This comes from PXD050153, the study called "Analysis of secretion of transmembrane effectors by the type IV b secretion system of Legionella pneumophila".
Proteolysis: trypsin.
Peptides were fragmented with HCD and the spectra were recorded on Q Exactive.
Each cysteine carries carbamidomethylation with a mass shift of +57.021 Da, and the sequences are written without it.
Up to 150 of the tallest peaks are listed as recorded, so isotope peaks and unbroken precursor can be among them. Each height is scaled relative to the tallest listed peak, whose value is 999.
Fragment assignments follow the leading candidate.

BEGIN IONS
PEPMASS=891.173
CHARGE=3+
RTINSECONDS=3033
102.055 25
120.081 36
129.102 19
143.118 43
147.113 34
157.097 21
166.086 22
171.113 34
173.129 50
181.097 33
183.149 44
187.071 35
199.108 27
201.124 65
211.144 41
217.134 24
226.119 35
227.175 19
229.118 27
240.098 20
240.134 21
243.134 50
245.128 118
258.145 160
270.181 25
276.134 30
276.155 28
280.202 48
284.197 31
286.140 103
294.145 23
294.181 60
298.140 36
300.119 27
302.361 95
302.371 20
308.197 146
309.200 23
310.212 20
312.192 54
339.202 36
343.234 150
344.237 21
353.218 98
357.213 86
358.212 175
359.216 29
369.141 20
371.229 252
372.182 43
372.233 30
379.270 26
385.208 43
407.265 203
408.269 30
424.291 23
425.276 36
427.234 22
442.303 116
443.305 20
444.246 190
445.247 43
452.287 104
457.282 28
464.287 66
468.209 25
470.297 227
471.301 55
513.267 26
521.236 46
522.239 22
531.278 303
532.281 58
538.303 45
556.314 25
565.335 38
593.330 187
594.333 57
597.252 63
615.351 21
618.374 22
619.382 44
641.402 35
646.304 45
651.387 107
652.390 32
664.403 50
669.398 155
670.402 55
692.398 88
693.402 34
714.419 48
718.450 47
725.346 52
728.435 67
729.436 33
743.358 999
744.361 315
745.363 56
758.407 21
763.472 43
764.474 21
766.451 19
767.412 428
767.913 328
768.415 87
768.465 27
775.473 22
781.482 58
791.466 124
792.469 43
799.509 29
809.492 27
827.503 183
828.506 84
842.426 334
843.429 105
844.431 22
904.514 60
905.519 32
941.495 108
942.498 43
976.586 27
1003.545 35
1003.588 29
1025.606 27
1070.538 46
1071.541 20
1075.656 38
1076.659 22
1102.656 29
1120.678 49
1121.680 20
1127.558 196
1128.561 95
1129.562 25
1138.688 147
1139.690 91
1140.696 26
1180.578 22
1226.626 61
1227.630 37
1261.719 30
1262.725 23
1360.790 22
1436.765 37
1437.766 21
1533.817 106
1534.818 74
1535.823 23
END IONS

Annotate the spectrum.
y1 at 147.113, y2 at 276.155, y4 at 444.246, y5 at 531.278, y6 at 646.304, y7 at 743.358, y7(2+) at 372.182, y8 at 842.426, y9 at 941.495, y10 at 1070.538, y11 at 1127.558, y12 at 1226.626, y14 at 1436.765, y15 at 1533.817, y15(2+) at 767.412, b2 at 201.124, b3 at 258.145, b4 at 371.229, b5 at 470.297, b7 at 714.419, b8 at 827.503, b10 at 1025.606, b11 at 1138.688, y1-18 at 129.102, y5-18 at 513.267, y7-18 at 725.346, y15-18(2+) at 758.407, b3-18 at 240.134, b4-18 at 353.218, b5-18 at 452.287, b8-18 at 809.492, b11-18 at 1120.678, a2 at 173.129, a4 at 343.234, a5 at 442.303, a8 at 799.509, internal LG-28 at 143.118, internal VG at 157.097, internal LG at 171.113, internal PT-18 at 181.097, internal IP-28 at 183.149, internal GE at 187.071, internal PT at 199.108, internal IP at 211.144, internal PF-28 at 217.134, internal EV at 229.118, internal PF at 245.128, internal GIV at 270.181, internal LGI at 284.197, internal VGE at 286.140, internal IPT-18 at 294.181, internal PAE at 298.140, internal PDS at 300.119, internal IPP at 308.197, internal IVP at 310.212, internal IPT at 312.192, internal PFI at 358.212, internal VGEV at 385.208, internal PPIV at 407.265, internal IPTI at 425.276, internal IVPF at 457.282, internal PPIVG at 464.287, internal PDSPA at 468.209, internal PFIPT at 556.314, internal PPIVGE at 593.330, internal PDSPAE at 597.252, internal PTIPPI at 619.382, internal PFIPTI at 669.398, E immonium at 102.055, F immonium at 120.081, internal IPP 13C at 309.200, a4 13C at 344.237, internal PFI 13C at 359.216, b4 13C at 372.233, internal PPIV 13C at 408.269, a5 13C at 443.305, y4 13C at 445.247, b5 13C at 471.301, y5 13C at 532.281, internal PPIVGE 13C at 594.333, internal PFIPTI 13C at 670.402, y7 13C at 744.361, y7 13C2 at 745.363, y15(2+) 13C at 767.913, y15(2+) 13C2 at 768.415, b8 13C at 828.506, y8 13C at 843.429, y8 13C2 at 844.431, y9 13C at 942.498, y10 13C at 1071.541, b11-18 13C at 1121.680, y11 13C at 1128.561, y11 13C2 at 1129.562, b11 13C at 1139.690, b11 13C2 at 1140.696, y12 13C at 1227.630, y14 13C at 1437.766, y15 13C at 1534.818, y15 13C2 at 1535.823

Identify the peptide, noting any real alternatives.
SLGIVPFIPTIPPIVGEVVPDSPAEK
Assignment confidence: 0.99

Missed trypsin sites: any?
Count: 0.